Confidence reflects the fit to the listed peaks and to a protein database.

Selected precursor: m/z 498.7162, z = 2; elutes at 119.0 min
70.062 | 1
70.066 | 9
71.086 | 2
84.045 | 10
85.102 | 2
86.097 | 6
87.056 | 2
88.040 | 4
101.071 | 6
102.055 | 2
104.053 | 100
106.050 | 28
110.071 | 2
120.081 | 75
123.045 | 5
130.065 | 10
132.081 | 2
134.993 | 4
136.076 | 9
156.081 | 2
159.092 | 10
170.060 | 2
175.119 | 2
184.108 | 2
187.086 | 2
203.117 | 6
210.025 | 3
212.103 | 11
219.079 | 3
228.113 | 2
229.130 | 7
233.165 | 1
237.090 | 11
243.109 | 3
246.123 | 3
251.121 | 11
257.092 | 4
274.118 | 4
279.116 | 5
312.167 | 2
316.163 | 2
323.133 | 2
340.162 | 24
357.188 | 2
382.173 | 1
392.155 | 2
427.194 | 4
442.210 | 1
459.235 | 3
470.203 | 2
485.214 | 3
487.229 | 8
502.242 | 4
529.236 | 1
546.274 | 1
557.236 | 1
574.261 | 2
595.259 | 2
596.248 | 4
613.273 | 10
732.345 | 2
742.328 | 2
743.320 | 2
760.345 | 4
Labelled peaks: y1 (106.050) | y2 (237.090) | b2 (274.118) | b4 (485.214) | b5 (613.273) | b6 (760.345) | y1-H2O (88.040) | y2-H2O (219.079) | b5-H2O (595.259) | b5-NH3 (596.248) | b6-H2O (742.328) | b6-NH3 (743.320) | a2 (246.123) | a6 (732.345) | int(PN-CO) (184.108) | int(PN) (212.103) | int(NQ) (243.109) | int(FM-CO) (251.121) | int(FM) (279.116) | int(PNQ) (340.162) | int(SPNQ) (427.194) | int(PNQF) (487.229) | P immonium (70.066) | Q-NH3 immonium (84.045) | N immonium (87.056) | Q immonium (101.071) | M immonium (104.053) | F immonium (120.081) | W immonium (159.092)
Putative peptide: WSPNQFMS
Conf.: confident
Calculated mass: 995.4171 Da; Precursor mass error: +0.7 ppm

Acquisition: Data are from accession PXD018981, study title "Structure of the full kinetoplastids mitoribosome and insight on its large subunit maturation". The study covers Leishmania tarentolae and Trypanosoma cruzi cruzi. The proteins had been digested by trypsin. MS/MS acquired on Q Exactive.